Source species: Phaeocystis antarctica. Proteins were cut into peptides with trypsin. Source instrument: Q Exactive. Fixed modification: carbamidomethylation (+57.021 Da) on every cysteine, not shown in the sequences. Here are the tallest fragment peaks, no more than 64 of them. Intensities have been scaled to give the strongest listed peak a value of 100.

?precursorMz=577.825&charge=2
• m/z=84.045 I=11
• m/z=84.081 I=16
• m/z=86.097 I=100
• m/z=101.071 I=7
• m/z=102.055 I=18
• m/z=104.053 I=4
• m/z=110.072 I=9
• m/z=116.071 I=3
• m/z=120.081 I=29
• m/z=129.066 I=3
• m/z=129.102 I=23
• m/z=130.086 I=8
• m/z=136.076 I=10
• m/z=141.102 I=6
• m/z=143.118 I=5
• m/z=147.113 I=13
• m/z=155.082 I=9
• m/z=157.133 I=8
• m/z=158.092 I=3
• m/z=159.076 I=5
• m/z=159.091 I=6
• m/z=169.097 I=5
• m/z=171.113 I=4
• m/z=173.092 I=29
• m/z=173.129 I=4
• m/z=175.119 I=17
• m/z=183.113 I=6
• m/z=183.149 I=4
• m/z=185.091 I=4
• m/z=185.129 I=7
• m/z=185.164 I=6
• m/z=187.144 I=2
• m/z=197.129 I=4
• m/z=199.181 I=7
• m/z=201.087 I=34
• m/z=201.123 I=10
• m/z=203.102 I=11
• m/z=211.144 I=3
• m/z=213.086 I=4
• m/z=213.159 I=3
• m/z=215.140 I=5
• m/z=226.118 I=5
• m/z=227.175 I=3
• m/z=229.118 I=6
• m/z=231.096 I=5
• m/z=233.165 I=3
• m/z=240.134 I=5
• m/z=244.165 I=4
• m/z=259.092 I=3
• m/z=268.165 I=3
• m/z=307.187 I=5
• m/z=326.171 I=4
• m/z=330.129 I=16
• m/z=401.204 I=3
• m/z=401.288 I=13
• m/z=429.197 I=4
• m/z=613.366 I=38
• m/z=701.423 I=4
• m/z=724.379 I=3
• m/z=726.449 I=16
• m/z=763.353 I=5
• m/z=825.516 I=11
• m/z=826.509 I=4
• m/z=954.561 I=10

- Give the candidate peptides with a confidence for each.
  AEEVLPDLIR - 99%

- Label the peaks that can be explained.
  84.05 = immonium E-H2O, 86.10 = immonium L/I, 102.06 = immonium E, 158.09 = y1-NH3, 173.09 = a2, 175.12 = y1, 183.15 = internal LP-CO, 185.09 = internal PD-CO, 185.16 = internal VL-CO, 199.18 = internal LI-CO, 201.09 = b2, 201.12 = internal EV-CO, 211.14 = internal LP, 213.09 = internal PD, 213.16 = internal VL, 227.18 = internal LI, 229.12 = internal EV, 231.10 = internal EE-CO, 259.09 = internal EE, 307.19 = y5²⁺, 326.17 = internal LPD, 330.13 = b3, 401.20 = a4, 401.29 = y3, 429.20 = b4, 613.37 = y5, 726.45 = y6, 825.52 = y7, 954.56 = y8